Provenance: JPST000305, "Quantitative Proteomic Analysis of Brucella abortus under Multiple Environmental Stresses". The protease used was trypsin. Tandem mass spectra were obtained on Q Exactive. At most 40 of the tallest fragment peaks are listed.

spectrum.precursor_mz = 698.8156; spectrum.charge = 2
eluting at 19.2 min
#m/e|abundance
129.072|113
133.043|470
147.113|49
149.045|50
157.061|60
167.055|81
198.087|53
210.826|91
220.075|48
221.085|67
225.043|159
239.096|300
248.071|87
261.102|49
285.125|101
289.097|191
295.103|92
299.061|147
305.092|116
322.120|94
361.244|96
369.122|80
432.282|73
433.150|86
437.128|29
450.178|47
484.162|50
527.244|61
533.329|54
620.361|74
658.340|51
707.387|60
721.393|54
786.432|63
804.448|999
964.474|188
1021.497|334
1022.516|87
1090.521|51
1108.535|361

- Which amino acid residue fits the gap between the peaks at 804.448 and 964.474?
  The residue matching the gap of 160.026 is cysteine (C) with carbamidomethylation, residue mass 160.031.

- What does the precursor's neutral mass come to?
  First m/z − 1.00728, then × 2: 1395.617 Da.

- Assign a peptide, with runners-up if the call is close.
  {"GAC(cam)SGC(cam)PSSTATLK": "confident"}

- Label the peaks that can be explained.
  804.45,y8
133.04,C(cam) immonium
1108.54,y11
1021.50,y10
289.10,b3
964.47,y9
305.09,int C(cam)SG
361.24,y3
248.07,int C(cam)S
433.15,b5
620.36,y6
432.28,y4
786.43,y8-H2O
707.39,y7
533.33,y5
1090.52,y11-H2O
147.11,y1
261.10,a3
220.08,int C(cam)S-CO

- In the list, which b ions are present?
  b3 and b5.

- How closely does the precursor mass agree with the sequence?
  From the calculated m/z, 698.8134, an error of +3.1 ppm follows.

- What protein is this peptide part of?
  NifU-related protein (BruAb1_0137, Q57FN4), residues 157 to 170.

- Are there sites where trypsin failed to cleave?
  None were missed.